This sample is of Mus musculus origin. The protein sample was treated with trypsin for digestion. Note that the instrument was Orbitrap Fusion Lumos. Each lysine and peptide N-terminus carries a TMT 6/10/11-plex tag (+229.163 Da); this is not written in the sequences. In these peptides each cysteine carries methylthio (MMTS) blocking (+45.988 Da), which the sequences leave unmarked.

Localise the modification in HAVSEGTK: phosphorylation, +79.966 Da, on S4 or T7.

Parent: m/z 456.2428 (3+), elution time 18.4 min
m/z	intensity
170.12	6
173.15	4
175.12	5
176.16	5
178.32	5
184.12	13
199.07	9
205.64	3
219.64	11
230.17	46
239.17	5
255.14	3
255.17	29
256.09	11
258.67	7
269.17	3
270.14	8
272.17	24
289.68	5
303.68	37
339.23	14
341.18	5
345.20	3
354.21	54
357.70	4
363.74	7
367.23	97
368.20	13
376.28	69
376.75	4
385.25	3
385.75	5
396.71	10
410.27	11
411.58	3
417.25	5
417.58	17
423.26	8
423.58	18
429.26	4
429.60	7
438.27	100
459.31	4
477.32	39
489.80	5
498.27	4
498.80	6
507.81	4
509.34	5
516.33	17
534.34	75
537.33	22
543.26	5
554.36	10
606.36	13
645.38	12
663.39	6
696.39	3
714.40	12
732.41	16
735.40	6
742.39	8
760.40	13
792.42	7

A fit to y2 at 477.32, y3 at 534.34 and y4 at 663.39 is obtained with S4 and not with T7. The modified site is S4, giving HAVS(+79.97)EGTK.

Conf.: 0.99
Assignments: 376.28 is y1 +K, 477.32 is y2 +T, 239.17 is y2^2+, 534.34 is y3 +G, 663.39 is y4 +E, 367.23 is b1 +H, 184.12 is b1^2+, 438.27 is b2 +A, 219.64 is b2^2+, 537.33 is b3 +V, 269.17 is b3^2+, 459.31 is y2-H2O, 516.33 is y3-H2O, 258.67 is y3-H2O^2+, 645.38 is y4-H2O, 732.41 is y5-H3PO4, 606.36 is b4-H3PO4, 303.68 is b4-H3PO4^2+, 735.40 is b5-H3PO4, 368.20 is b5-H3PO4^2+, 792.42 is b6-H3PO4, 396.71 is b6-H3PO4^2+, 339.23 is a1, 410.27 is a2, 509.34 is a3, 423.58 is p-H3PO4^3+, 230.17 is cleaved tag